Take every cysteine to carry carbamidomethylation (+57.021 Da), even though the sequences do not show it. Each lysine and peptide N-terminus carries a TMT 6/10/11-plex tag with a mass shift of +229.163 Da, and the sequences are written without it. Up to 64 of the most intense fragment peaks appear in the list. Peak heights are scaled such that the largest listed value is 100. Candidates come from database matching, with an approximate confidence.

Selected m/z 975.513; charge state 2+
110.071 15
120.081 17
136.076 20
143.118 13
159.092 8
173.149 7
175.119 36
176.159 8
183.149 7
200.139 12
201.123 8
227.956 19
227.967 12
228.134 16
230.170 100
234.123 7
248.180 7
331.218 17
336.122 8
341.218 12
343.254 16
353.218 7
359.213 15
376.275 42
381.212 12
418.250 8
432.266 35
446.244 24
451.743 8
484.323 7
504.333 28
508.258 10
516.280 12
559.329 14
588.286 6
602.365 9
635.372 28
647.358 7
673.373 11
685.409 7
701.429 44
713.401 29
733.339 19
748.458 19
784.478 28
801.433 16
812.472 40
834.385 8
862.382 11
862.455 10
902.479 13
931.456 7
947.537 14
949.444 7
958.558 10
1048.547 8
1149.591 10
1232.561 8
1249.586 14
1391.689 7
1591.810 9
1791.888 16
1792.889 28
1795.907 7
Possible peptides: {"ESINQTMTDVSGLIGR": "99%"}
Chemical formula: C78[13C]4H141N22[15N]O29S | Explained intensity: 36% | Residues the ladder does not order: M7-D9, S11-G15
Fragment assignments:
175.12: y1+
230.17: whole tag
331.22: a1+
341.22: internal GLIG
359.21: b1+
418.25: a2+
446.24: b2+
559.33: b3+
602.37: y6+
673.37: b4+
701.43: y7+
801.43: b5+
902.48: b6+
1048.55: y10+
1149.59: y11+
1232.56: b9-NH3+
1249.59: b9+
1391.69: y13+
1591.81: y15+

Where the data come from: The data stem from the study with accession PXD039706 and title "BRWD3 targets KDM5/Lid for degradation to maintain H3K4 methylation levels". The biological source of the sample is Drosophila melanogaster. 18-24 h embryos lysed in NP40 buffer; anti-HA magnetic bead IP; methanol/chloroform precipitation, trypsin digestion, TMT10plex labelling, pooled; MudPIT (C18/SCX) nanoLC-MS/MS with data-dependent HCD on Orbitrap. Sample details: material: embryos; time: 18-24 h after egg laying; extract: anti-HA immunoprecipitation; mixed conditions: BRWD3-HA IP and Oregon-R control IP, 3 replicates each. The proteins were cleaved with trypsin. Measured on Orbitrap Fusion (HCD).